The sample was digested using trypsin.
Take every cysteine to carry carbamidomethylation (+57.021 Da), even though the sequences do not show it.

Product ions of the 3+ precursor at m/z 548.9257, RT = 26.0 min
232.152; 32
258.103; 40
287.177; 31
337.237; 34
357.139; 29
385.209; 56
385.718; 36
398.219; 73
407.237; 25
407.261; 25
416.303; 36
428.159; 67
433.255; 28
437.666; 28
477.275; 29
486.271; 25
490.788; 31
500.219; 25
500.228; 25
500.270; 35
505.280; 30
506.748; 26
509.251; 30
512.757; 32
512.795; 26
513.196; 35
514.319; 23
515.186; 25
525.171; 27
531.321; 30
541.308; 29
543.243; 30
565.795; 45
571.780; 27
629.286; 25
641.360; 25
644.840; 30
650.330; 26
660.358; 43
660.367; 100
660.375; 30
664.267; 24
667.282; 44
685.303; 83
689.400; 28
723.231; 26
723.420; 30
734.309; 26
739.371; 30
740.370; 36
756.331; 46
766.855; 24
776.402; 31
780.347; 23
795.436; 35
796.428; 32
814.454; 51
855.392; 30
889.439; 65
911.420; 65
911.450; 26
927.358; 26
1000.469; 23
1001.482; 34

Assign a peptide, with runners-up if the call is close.
1. LY[+79.9663]ASLGANDEDIRK	very strong

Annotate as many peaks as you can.
y5 at 660.367 | b6 at 685.303 | b3 at 428.159 | y7 at 889.439 | b7 at 756.331 | y10^2+ at 565.795 | b6-H2O at 667.282 | y3 at 416.303 | p-NH3^3+ at 543.243 | y9^2+ at 509.251 | y4 at 531.321 | y12^2+ at 644.840 | b4 at 515.186 | y9-NH3 at 1000.469

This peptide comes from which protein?
Armadillo repeat-containing protein 8 (ARMC8, Q8IUR7), residues 364 to 377.

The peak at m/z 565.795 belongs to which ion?
m/z 565.795, ion y10^2+, the last 10 residues (LGANDEDIRK), charge 2+.

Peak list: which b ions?
b3, b4, b6 and b7.